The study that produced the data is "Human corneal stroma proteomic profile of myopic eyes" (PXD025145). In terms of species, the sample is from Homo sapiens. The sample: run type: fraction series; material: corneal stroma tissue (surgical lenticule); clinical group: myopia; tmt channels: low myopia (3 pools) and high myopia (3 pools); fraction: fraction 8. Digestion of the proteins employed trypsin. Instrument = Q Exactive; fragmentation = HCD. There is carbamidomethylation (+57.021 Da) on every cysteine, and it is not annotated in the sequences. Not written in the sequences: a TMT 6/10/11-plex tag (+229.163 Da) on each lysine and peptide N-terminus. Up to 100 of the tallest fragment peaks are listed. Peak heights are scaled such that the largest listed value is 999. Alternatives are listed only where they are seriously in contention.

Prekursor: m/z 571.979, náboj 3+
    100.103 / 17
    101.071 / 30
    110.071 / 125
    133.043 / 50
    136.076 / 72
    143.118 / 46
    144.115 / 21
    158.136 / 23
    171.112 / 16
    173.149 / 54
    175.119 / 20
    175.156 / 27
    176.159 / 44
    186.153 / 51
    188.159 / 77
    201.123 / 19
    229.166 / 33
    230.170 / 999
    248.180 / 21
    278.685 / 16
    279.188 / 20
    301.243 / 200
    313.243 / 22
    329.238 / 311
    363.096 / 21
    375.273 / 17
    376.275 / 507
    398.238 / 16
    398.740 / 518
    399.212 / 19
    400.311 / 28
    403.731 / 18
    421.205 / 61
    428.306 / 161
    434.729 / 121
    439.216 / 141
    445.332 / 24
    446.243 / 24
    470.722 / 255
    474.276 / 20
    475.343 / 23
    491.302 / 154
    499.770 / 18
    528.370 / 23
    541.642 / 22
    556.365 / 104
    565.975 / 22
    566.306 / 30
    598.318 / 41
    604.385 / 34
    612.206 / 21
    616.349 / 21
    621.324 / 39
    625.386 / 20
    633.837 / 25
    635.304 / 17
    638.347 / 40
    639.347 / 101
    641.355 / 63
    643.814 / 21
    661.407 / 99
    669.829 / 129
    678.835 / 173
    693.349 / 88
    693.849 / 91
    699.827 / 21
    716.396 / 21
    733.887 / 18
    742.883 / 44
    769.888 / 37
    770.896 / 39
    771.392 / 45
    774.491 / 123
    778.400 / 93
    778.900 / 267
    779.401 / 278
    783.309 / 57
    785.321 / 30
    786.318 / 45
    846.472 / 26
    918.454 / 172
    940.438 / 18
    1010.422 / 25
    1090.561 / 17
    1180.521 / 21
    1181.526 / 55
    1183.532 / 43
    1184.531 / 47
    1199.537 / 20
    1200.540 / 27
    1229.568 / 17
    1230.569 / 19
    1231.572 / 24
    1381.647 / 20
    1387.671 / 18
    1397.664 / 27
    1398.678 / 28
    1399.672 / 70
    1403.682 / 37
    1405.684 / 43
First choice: VVQCSDLGLDK and a sodium ion in place of a proton (+21.982 Da), position not fixed by the fragments
Posterior probability: 90%
Lower-ranked matches: n/a
Organism: Homo sapiens
Neutral mass: 1712.915 Da
Interpreted peaks:
immonium Q 101.071
immonium C(cam) 133.043
cleaved tag 230.170
a1 301.243
b1 329.238
y1 376.275
a2 400.311
internal D[Cation:Na]LGL 421.205
b2 428.306
y2-17 474.276
y2 491.302
y7(2+) 499.770
a3 528.370
b3 556.365
p-18(3+) 565.975
p-17(3+) 566.306
y3 604.385
y9-17(2+) 635.304
y9(2+) 643.814
y4 661.407
y10(2+) 693.349
y10(2+) 13C 693.849
b4 716.396
y5 774.491
b6 940.438